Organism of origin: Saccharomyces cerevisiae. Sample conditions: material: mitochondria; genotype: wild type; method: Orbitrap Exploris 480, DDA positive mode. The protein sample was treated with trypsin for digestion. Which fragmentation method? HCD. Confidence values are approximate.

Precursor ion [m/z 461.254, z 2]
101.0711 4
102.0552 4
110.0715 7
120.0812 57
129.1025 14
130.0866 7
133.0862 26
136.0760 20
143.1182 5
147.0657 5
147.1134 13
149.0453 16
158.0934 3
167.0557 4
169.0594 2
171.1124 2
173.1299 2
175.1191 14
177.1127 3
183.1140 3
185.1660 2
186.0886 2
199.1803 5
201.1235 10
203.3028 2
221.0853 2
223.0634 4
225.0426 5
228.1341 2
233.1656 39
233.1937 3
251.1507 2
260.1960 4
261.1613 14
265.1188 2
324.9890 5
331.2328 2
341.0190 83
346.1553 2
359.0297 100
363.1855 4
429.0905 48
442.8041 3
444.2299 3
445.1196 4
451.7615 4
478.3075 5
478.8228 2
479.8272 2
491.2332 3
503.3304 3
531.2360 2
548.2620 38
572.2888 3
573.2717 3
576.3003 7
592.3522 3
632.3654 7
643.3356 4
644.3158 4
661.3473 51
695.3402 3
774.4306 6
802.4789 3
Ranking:
1. FLIGQGMR (confidence 99%)
Modified residues: none | Calculated mass: 920.4902 Da | Share of listed intensity explained: 33% | Bonds covered: 5 of 7 | Protein match: Glutamyl-tRNA(Gln) amidotransferase subunit B, mitochondrial (PET112, P33893) | Protein positions: 511-518 | Residues whose order the peaks leave open: G4-Q5, G6-M7
What each peak is:
101.0711 4 immonium Q
102.0552 4 ?
110.0715 7 ?
120.0812 57 immonium F
129.1025 14 ?
130.0866 7 ?
133.0862 26 ?
136.0760 20 ?
143.1182 5 ?
147.0657 5 ?
147.1134 13 ?
149.0453 16 ?
158.0934 3 y1-NH3
167.0557 4 ?
169.0594 2 ?
171.1124 2 ?
173.1299 2 ?
175.1191 14 y1
177.1127 3 ?
183.1140 3 ?
185.1660 2 ?
186.0886 2 ?
199.1803 5 ?
201.1235 10 ?
203.3028 2 ?
221.0853 2 ?
223.0634 4 ?
225.0426 5 ?
228.1341 2 ?
233.1656 39 a2
233.1937 3 ?
251.1507 2 ?
260.1960 4 ?
261.1613 14 b2
265.1188 2 ?
324.9890 5 ?
331.2328 2 ?
341.0190 83 ?
346.1553 2 y3-NH3
359.0297 100 ?
363.1855 4 y3
429.0905 48 ?
442.8041 3 ?
444.2299 3 ?
445.1196 4 ?
451.7615 4 ?
478.3075 5 ?
478.8228 2 ?
479.8272 2 ?
491.2332 3 ?
503.3304 3 ?
531.2360 2 y5-NH3
548.2620 38 y5
572.2888 3 ?
573.2717 3 ?
576.3003 7 ?
592.3522 3 ?
632.3654 7 ?
643.3356 4 ?
644.3158 4 y6-NH3
661.3473 51 y6
695.3402 3 ?
774.4306 6 y7
802.4789 3 ?